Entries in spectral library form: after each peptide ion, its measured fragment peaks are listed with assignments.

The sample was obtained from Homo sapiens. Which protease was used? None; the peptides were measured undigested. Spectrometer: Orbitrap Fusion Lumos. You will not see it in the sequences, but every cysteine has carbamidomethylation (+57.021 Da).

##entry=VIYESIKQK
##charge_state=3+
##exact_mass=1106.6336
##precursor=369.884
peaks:
104.071/0.056,110.071/0.046,
120.081/0.067,122.081/0.058,
129.102/0.475 <y1-H2O>,130.086/0.076 <y1-NH3>,
136.076/1.000 <imm Y>,147.113/0.081 <y1>,
151.958/0.049,169.949/0.076,
173.128/0.033,183.149/0.035,
185.165/0.441 <a2>,187.960/0.471,
189.955/0.537,195.949/0.130,
197.944/0.683,207.966/0.030,
213.159/0.049 <b2>,213.959/0.045,
215.955/0.920,219.149/0.046,
239.149/0.033,240.133/0.057,
242.185/0.047 <int. IK>,249.159/0.311 <int. IY-CO>,
251.120/0.033,257.161/0.129 <y2-H2O>,
258.144/0.116 <y2-NH3>,265.118/0.407 <int. YE-CO>,
270.192/0.039,275.171/0.107 <y2>,
277.154/0.072 <int. IY>,291.931/0.513,
293.113/0.181 <int. YE>,309.941/0.249,
357.710/0.044 <y6-H2O++>,358.210/0.058 <b3-H2O>,
362.134/0.041 <int. YES-H2O>,366.715/0.036 <y6++>,
373.218/0.041,380.145/0.049 <int. YES>,
383.276/0.119,403.266/0.283 <y3>,
409.741/0.039,457.276/0.101 <int. SIKQ>,
458.260/0.029 <int. ESIK>,475.219/0.038,
475.285/0.040,501.313/0.118,
502.334/0.050,516.348/0.081 <y4>,
568.306/0.040,586.319/0.059,
601.404/0.044,603.382/0.566 <y5>,
714.413/0.202 <y6-H2O>,732.424/0.613 <y6>,
749.385/0.044,750.359/0.030,
895.487/0.747 <y7>,1008.572/0.085 <y8>,
1026.894/0.034,1105.671/0.080
$$$$
ID confidence: 99%

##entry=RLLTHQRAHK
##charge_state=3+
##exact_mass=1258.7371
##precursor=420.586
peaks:
101.107/0.030 <imm K>,110.071/0.165 <imm H>,
129.102/0.679 <y1-H2O>,130.086/0.117 <y1-NH3>,
147.113/0.104 <y1>,150.026/0.022,
155.117/0.025,156.076/0.025,
161.002/0.046,187.960/0.089,
189.955/0.030,200.139/0.050,
226.155/0.092,228.928/0.028,
246.938/0.032,263.936/0.039,
265.937/0.089,271.176/0.027,
281.946/0.091,297.037/0.040,
297.194/0.036,323.944/0.035,
341.913/0.033,341.949/0.047,
359.923/0.026,377.560/0.026,
377.888/0.074,383.277/0.039 <b3>,
386.578/0.046,399.271/0.024,
399.904/0.023,405.910/0.029,
414.914/0.047 <precursor-NH3+++>,456.328/0.028 <a4>,
462.285/0.026,466.314/0.026 <b4-H2O>,
470.308/0.031,474.796/0.049,
480.281/0.032 <b8-NH3++>,484.324/0.111 <b4>,
496.323/0.035,516.298/0.027,
565.787/0.035,565.836/0.045,
616.411/0.022,621.370/0.027,
624.420/0.022,639.366/0.103 <y5>,
645.294/0.027,776.426/0.035 <y6>,
888.512/0.050 <b7-NH3>,905.540/0.235 <b7>,
929.537/0.024,976.575/0.132 <b8>,
994.589/0.241,1021.912/0.029,
1068.618/0.126,1085.642/0.907 <a9>,
1096.610/0.060 <b9-NH3>,1113.636/0.640 <b9>,
1131.646/0.940,1224.701/0.212,
1241.729/0.890,1259.740/1.000 <precursor>
$$$$
ID confidence: 99%